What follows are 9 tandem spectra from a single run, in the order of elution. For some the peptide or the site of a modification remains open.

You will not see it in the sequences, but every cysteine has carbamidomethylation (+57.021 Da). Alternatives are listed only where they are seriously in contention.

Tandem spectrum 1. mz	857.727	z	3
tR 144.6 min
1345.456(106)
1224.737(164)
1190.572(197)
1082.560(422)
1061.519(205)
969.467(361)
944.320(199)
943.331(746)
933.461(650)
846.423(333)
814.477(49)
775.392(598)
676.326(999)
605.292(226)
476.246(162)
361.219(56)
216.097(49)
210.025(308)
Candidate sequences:
1. ISDMSQQMATASQQQSAVAEDVSR selected as M+3 - uncertain, 60%
2. ISDMSQQMATASQQ(deam)QSAVAEDVSR selected as M+2 - outside chance, 20%
Annotated peaks for the leading candidate: 361.22 y(3), 476.25 y(4), 605.29 y(5), 676.33 y(6), 775.39 y(7), 846.42 y(8), 933.46 y(9), 1061.52 y(10), 216.10 SQ internal

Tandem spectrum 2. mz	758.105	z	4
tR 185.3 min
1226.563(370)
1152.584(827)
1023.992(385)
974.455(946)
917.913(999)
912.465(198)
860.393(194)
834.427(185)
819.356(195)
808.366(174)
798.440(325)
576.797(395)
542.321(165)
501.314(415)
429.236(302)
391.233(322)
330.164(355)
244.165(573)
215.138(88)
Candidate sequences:
1. SQQAAEGFYVLDECELRDTAEDGGIVR selected as M+1 - uncertain, 45%
2. SQEAAEGFYVLDECELRDTAEDGGIVR - outside chance, 10%
Annotated peaks for the leading candidate: 501.31 y(5), 860.39 y(15)(2+), 917.91 y(16)(2+), 974.46 y(17)(2+), 1023.99 y(18)(2+), 819.36 b(8)

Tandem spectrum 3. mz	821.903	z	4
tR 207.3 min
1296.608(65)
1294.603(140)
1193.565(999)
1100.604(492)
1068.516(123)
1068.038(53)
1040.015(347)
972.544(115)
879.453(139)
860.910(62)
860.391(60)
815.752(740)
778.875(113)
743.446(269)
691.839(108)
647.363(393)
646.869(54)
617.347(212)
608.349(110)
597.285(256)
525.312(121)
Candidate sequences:
1. SSYGVLRPFSSDPYYVAVTPDESFALDATK selected as M+2 - uncertain, 60%
Annotated peaks: 1193.57 y(11), 597.29 y(11)(2+), 1294.60 y(12), 1296.61 b(12), 778.88 b(14)(2+), 860.39 b(15)(2+)

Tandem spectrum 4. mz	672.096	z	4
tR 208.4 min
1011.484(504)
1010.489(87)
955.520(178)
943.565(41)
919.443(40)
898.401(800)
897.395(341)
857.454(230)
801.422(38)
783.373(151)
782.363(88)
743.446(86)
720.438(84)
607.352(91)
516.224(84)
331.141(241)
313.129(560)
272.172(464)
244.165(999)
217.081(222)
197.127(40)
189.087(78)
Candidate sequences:
1. SEVEAMQPVLEQADALIDKGHLYK selected as M+1 - uncertain, 60%
Annotated peaks: 857.45 y(15)(2+), 955.52 y(17)(2+), 217.08 b(2), 516.22 b(5), 189.09 a(2)

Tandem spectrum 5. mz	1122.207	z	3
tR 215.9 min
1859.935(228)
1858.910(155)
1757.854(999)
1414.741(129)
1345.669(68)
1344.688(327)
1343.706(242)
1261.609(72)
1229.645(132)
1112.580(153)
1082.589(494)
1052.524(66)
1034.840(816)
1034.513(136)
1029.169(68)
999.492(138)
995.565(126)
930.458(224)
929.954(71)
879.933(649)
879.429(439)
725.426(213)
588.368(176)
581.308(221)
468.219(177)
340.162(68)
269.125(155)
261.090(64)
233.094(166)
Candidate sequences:
1. MEPGNAQLSMTVLMTPDMANFSGNVHGGTLLK selected as M+3 - probable, 85%
2. MEPGN(deam)AQLSMTVLMTPDMANFSGNVHGGTLLK selected as M+2 - outside chance, 5%
Annotated peaks for the leading candidate: 588.37 y(6), 725.43 y(7), 995.57 y(10), 1082.59 y(11), 1229.65 y(12), 1343.71 y(13), 1414.74 y(14), 1757.85 y(17), 879.43 y(17)(2+), 1858.91 y(18), 929.95 y(18)(2+), 1034.51 y(30)(3+), 261.09 b(2), 233.09 a(2), 269.13 PGN internal, 340.16 PGNA internal, 468.22 PGNAQ internal, 879.93 y(17)(2+) isotope, 930.46 y(18)(2+) isotope, 1034.84 y(30)(3+) isotope

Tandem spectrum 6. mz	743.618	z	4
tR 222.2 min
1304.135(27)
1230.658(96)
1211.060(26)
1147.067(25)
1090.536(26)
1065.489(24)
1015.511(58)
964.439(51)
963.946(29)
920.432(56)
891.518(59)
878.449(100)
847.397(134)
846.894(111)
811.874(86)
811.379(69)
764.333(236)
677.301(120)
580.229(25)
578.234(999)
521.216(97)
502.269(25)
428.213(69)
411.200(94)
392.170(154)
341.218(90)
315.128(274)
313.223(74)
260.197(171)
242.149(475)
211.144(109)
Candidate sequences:
1. AVAVPIYQTTSFAFDDTQHGADLFDLK selected as M+1 - probable, 90%
Annotated peaks: 260.20 y(2), 878.45 y(8), 1015.51 y(9), 811.38 y(14)(2+), 846.89 y(15)(2+), 920.43 y(16)(2+), 963.95 y(17)(2+), 242.15 b(3), 341.22 b(4), 313.22 a(4), 502.27 PIYQ internal, 811.87 y(14)(2+) isotope, 847.40 y(15)(2+) isotope, 964.44 y(17)(2+) isotope

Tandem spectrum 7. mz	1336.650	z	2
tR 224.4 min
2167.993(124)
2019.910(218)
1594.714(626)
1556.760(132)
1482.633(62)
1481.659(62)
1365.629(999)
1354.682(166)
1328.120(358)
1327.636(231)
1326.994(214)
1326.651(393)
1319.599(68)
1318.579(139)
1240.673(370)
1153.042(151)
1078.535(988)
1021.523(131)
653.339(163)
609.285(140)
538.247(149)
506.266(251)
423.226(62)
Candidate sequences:
1. APTVHFYNWSDYIGPTTLADFEK - probable, 90%
Annotated peaks: 423.23 y(3), 538.25 y(4), 609.29 y(5), 1021.52 y(9), 1078.54 y(10), 1354.68 y(12), 1556.76 y(14), 2019.91 y(17), 506.27 b(5), 653.34 b(6), 1318.58 b(11), 1481.66 b(12), 1594.71 b(13), 1327.64 parent-H2O(2+), 1328.12 parent-NH3(2+)

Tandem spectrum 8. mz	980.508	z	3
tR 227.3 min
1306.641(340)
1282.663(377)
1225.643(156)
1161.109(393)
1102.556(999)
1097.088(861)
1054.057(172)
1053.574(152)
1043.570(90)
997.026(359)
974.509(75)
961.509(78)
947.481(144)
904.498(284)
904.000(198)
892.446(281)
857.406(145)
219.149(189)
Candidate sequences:
1. VFQDQQSLADAFKAGELERDFVAVVR selected as M+1 - uncertain, 50%
2. IFDDQQSLADAFKAGELERDFVAVVR - uncertain, 40%
Annotated peaks for the leading candidate: 904.00 y(16)(2+), 961.51 y(17)(2+), 997.03 y(18)(2+), 1053.57 y(19)(2+), 1097.09 y(20)(2+), 1161.11 y(21)(2+), 1282.66 y(23)(2+), 219.15 a(2), 974.51 parent-NH3(3+), 904.50 y(16)(2+) isotope

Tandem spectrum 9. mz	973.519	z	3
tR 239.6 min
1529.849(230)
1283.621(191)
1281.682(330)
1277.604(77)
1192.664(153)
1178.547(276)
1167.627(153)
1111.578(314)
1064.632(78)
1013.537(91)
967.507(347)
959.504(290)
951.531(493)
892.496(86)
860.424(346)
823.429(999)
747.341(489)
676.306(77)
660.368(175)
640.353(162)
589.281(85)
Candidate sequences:
1. GGLEDLEQIRVAVEESGALKYTAELAR selected as M+1 - probable, 90%
Annotated peaks: 660.37 y(6), 823.43 y(7), 951.53 y(8), 1192.66 y(11), 640.35 y(12)(2+), 1111.58 b(10), 1281.68 b(12), 967.51 parent-NH3(3+)

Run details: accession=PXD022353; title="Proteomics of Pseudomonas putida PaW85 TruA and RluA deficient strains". The sample was obtained from Pseudomonas putida KT2440. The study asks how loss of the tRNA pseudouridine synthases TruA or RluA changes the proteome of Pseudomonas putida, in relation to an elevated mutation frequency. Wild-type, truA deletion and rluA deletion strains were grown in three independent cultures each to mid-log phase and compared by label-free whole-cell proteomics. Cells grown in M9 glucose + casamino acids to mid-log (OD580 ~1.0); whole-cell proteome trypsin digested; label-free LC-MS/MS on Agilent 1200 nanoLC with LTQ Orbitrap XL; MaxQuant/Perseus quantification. The proteins underwent trypsin digestion. MS instrument: LTQ Orbitrap XL.